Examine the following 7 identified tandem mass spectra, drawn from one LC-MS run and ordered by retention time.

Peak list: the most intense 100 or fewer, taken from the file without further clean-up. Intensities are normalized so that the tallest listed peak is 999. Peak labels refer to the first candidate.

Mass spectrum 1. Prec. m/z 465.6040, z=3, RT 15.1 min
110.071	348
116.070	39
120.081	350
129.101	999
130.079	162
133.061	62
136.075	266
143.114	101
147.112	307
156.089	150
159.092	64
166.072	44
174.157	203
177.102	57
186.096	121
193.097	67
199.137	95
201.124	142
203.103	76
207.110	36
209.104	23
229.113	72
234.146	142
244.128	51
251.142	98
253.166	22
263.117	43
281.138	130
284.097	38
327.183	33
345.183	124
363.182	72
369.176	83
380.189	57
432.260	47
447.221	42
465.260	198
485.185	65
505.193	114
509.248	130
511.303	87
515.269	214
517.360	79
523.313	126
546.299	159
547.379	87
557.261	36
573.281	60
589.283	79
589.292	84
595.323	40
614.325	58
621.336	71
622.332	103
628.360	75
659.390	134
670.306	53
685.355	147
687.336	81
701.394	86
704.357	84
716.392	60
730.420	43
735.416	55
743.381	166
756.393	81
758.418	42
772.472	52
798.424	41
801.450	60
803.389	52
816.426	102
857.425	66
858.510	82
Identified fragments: 110.071: H immonium, 244.128: b2, 432.260: y4, 509.248: b4, 546.299: y5, 622.332: b5, 659.390: y6, 735.416: b6, 772.472: y7
Candidate sequences:
- KDQHLIINISGR picked at isotope +1 [highly likely]
Mods: none
Chemical formula: C60H104N20O18
Backbone bonds with an ion: 6 of 11

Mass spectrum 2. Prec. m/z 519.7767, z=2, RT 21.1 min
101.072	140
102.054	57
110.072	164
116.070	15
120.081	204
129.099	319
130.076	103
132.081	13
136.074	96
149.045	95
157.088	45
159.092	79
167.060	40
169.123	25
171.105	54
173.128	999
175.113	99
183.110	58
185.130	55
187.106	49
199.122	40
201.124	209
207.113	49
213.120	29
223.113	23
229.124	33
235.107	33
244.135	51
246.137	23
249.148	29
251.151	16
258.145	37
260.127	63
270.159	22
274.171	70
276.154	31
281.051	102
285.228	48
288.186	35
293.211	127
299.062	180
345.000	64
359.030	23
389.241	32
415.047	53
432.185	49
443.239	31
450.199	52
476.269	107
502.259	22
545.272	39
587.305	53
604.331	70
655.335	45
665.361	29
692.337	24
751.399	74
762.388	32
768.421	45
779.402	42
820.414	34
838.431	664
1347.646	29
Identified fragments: 101.072: Q immonium, 102.054: E immonium, 120.081: F immonium, 173.128: a2, 183.110: b2-H2O, 187.106: int VS, 201.124: b2, 207.113: int SF-CO, 235.107: int SF, 258.145: y2-H2O, 276.154: y2, 389.241: y3, 450.199: int SFQS, 476.269: y4, 545.272: b5-H2O, 587.305: y5-NH3, 604.331: y5, 751.399: y6, 820.414: y7-H2O, 838.431: y7
Candidate sequences:
- TVSFQSLEK [almost certain]
Mods: none
Chemical formula: C46H75N11O16
Backbone bonds with an ion: 6 of 8

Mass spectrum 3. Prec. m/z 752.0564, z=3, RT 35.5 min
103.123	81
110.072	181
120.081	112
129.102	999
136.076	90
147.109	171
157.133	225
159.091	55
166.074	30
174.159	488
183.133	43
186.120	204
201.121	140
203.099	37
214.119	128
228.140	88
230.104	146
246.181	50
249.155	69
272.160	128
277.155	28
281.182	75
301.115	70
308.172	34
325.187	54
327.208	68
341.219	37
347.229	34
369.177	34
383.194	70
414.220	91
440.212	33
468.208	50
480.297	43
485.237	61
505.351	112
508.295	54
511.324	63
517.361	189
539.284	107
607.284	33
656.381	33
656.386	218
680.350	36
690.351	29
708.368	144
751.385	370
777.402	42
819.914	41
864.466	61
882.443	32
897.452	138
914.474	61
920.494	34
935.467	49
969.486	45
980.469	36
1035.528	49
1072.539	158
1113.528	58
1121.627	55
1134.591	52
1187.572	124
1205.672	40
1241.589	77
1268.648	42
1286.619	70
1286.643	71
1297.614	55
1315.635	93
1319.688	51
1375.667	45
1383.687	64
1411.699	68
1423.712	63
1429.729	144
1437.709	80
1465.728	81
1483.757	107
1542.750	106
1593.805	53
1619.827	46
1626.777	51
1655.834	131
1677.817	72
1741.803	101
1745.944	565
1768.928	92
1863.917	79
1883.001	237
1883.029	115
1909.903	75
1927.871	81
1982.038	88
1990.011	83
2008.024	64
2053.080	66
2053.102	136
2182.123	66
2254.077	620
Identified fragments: 157.133: a2, 272.160: a3, 468.208: b5-NH3, 485.237: b5, 656.386: y6, 690.351: y19+++, 819.914: y15-NH3++, 897.452: y8-NH3, 914.474: y8, 920.494: y17++, 1072.539: y10, 1187.572: y11, 1297.614: y12-H2O, 1315.635: y12, 1411.699: y13-NH3, 1542.750: y14, 1655.834: y15, 1677.817: b16-NH3, 1768.928: y16, 2182.123: y20
Candidate sequences:
- ALDNALINLQDGTEEPGAQKR picked at isotope +1 [almost certain]
Mods: none
Chemical formula: C94H157N29O35
Backbone bonds with an ion: 11 of 20

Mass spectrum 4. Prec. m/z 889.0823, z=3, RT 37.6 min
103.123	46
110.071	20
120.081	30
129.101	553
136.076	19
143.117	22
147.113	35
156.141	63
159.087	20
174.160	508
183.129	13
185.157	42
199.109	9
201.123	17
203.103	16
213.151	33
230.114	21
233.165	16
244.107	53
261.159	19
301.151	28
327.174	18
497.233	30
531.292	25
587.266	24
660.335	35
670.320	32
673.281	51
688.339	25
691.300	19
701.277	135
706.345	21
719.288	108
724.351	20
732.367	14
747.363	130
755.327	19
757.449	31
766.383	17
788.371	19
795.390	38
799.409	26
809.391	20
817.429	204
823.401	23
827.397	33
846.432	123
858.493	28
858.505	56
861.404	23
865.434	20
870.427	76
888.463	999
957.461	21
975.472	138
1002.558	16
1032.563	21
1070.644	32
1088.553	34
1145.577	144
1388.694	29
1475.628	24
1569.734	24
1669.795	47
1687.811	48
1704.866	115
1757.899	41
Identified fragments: 497.233: b6-H2O, 531.292: y4, 660.335: y5, 747.363: y6, 755.327: b8-H2O, 823.401: y15++, 846.432: y7, 957.461: y8-H2O, 975.472: y8, 1088.553: y9, 1145.577: y10, 1388.694: y13
Candidate sequences:
- GADATVEEMNQESGVGIEVSEEQVR picked at isotope +2 [highly likely]
Mods: none
Chemical formula: C107H175N31O46S
Backbone bonds with an ion: 9 of 24

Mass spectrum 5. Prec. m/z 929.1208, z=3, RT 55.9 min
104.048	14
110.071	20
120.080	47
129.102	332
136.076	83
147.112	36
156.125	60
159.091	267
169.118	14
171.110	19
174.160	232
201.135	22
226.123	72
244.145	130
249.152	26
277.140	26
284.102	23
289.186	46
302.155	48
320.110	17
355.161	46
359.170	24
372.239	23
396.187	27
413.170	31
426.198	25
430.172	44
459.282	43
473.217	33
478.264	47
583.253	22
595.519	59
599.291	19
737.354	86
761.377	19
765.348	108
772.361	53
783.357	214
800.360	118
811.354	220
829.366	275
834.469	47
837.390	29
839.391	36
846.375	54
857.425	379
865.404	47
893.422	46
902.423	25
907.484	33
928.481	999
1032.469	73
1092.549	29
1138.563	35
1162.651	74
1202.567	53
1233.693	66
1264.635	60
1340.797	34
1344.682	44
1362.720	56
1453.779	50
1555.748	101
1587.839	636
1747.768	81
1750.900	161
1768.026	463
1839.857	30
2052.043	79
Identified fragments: 120.080: F immonium, 129.102: y1-H2O, 136.076: Y immonium, 147.112: y1, 159.091: W immonium, 302.155: int GML, 320.110: int MGM, 355.161: int PQE, 359.170: b3, 426.198: int PQEA, 430.172: int WNE, 473.217: b4, 834.469: y7, 1162.651: y10, 1233.693: y11, 1362.720: y12, 1587.839: y14, 1750.900: y15, 2052.043: y18
Candidate sequences:
- TAWNEMGMLYPQEASQLEFVSKPK picked at isotope +1 [highly likely]
Mods: none
Chemical formula: C125H190N30O38S2
Backbone bonds with an ion: 10 of 23

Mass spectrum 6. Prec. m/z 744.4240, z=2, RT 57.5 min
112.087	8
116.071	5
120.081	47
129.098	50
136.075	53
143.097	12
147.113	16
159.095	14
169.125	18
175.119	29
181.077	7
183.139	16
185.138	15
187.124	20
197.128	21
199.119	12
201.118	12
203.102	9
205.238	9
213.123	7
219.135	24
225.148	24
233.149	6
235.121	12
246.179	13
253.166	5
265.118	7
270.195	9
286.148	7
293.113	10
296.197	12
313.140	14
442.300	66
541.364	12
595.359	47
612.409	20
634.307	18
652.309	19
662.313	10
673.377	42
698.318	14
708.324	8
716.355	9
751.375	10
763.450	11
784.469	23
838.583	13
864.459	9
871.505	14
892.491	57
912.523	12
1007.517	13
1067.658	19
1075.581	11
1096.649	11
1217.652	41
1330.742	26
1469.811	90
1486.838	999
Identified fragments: 112.087: R-NH3 immonium, 120.081: F immonium, 175.119: y1, 253.166: b2-NH3, 270.195: b2, 286.148: y3-NH3, 595.359: b5, 763.450: y7, 892.491: y8, 1007.517: y9, 1217.652: y11, 1330.742: y12, 1486.838: precursor
Candidate sequences:
- RLPIDEFISLAGR picked at isotope +1 [highly likely]
Mods: none
Chemical formula: C67H111N19O19
Backbone bonds with an ion: 6 of 12

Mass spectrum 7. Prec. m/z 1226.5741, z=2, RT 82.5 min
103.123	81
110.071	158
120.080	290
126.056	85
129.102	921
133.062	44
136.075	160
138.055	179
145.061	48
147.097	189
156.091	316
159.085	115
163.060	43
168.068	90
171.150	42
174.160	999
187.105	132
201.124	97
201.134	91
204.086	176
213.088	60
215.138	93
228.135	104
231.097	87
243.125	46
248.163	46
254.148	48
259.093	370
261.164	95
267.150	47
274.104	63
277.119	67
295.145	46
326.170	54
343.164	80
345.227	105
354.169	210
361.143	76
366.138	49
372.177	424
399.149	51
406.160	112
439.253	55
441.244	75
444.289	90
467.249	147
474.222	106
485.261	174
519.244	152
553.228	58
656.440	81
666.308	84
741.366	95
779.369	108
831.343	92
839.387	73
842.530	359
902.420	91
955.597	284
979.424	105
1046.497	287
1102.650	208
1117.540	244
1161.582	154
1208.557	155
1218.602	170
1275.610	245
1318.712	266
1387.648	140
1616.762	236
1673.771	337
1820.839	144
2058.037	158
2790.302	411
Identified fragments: 110.071: H immonium, 120.080: F immonium, 231.097: a2, 259.093: b2, 354.169: b3-H2O, 372.177: b3, 399.149: int GPDE, 441.244: y4, 467.249: b4-H2O, 485.261: b4, 741.366: y6, 902.420: y17-NH3++, 1046.497: y9, 1117.540: y10, 1218.602: y11, 1275.610: y12, 1387.648: y13-NH3, 1616.762: y15, 1673.771: y16, 1820.839: y17
Candidate sequences:
- EEILFFGPDEGTAGFTNWATLH [almost certain]
Mods: none
Chemical formula: C114H158N26O35
Backbone bonds with an ion: 12 of 21

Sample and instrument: Digest: trypsin.